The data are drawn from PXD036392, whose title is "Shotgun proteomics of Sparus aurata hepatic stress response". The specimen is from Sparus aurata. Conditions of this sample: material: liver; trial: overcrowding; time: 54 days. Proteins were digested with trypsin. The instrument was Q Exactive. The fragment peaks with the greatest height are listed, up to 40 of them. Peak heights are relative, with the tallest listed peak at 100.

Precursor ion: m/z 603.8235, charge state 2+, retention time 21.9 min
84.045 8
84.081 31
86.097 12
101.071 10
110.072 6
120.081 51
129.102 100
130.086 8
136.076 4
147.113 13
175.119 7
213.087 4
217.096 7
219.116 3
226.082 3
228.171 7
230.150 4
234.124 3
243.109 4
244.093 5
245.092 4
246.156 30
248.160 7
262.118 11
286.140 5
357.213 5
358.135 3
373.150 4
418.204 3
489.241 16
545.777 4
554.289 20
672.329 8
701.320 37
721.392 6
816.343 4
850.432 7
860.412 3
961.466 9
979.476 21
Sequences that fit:
- VKEEMQTLTK [99%]
Mods: none | Monoisotopic mass: 1205.6326 Da | Matched intensity: 55% | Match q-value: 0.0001 | Protein's organism: Sparus aurata | Neutral mass: 1205.632 Da | Residues the ladder does not order: M5-L8
Interpreted peaks:
84.045,imm. E-H2O
84.081,imm. K-NH3
86.097,imm. L/I
101.071,imm. Q
129.102,y1-H2O
130.086,y1-NH3
147.113,y1
228.171,b2
230.150,y2-H2O
248.160,y2
357.213,b3
545.777,y9-NH3(2+)
554.289,y9(2+)
721.392,y6
850.432,y7
961.466,y8-H2O
979.476,y8